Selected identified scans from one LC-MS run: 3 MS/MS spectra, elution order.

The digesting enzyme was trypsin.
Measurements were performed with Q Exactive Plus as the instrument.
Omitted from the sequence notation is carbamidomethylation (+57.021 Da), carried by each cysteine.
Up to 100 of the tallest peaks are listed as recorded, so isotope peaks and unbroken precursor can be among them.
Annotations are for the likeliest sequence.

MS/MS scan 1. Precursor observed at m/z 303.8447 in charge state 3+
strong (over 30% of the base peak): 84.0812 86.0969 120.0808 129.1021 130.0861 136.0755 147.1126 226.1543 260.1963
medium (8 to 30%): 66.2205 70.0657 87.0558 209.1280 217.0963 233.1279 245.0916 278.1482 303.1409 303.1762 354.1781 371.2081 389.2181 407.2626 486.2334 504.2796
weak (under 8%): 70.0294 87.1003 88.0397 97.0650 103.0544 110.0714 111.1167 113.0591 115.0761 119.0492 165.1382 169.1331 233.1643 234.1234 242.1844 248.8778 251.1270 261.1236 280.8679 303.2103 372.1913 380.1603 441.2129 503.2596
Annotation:
- y1, 147.1126
- y2, 260.1963
- y3, 407.2626
- b2, 226.1543
- b3, 389.2181
- b4, 503.2596
- y1-H2O, 129.1021
- y1-NH3, 130.0861
- y2-H2O, 242.1844
- y4-NH3, 504.2796
- b2-NH3, 209.1280
- b3-H2O, 371.2081
- b3-NH3, 372.1913
- b4-NH3, 486.2334
- internal-PY-CO, 233.1279
- internal-PY, 261.1236
- immonium P, 70.0657
- immonium K-NH3, 84.0812
- immonium L/I, 86.0969
- immonium N, 87.0558
- immonium F, 120.0808
- immonium Y, 136.0755
- immonium L/I isotope, 87.1003
Top hit: KPYNFLK
Confidence in the match: 99%
Modifications: none | Chemical formula: C45H68N10O10 | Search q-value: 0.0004 | Precursor neutral mass: 908.512 Da

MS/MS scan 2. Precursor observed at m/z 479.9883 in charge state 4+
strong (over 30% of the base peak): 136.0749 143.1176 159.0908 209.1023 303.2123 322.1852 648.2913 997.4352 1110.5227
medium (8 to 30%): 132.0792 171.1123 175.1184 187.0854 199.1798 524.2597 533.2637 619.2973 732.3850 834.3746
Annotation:
- y1, 175.1184
- y2, 303.2123
- y4, 533.2637
- y5, 648.2913
- y6, 834.3746
- y7, 997.4352
- y8, 1110.5227
- b2, 171.1123
- a2, 143.1176
- internal-AH, 209.1023
- internal-LAH, 322.1852
- immonium Y, 136.0749
- immonium W, 159.0908
Top hit: GLEWLAHIYWDDDKR
Confidence in the match: 99%
Modifications: none | Chemical formula: C89H125N23O25 | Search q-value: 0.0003 | Precursor neutral mass: 1915.924 Da

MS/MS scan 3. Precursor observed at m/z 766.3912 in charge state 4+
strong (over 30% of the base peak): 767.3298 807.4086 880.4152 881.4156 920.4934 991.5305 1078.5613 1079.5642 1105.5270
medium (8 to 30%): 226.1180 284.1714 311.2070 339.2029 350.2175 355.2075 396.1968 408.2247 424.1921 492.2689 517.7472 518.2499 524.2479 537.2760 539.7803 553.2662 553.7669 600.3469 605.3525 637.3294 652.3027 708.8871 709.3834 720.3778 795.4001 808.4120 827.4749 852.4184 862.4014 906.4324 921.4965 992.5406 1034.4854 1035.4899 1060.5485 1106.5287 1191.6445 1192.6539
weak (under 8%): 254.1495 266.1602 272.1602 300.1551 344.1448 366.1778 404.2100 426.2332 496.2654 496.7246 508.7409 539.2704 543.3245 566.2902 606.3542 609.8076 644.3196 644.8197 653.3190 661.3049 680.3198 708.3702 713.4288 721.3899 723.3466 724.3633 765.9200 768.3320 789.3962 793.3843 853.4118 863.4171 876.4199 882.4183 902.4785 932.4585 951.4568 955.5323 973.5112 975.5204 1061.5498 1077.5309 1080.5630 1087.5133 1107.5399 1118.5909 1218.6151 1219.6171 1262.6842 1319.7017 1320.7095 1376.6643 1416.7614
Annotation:
- y5, 543.3245
- y6, 600.3469
- y7, 713.4288
- y8, 827.4749
- y9, 955.5323
- y10, 1118.5909
- y17++, 975.5204
- b3, 350.2175
Top hit: VLHMNTGSCLPHLLSHFYQNLGPGTIR
Confidence in the match: 90%
Modifications: only the fixed ones | Chemical formula: C136H212N40O37S2 | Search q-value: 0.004 | Precursor neutral mass: 3061.536 Da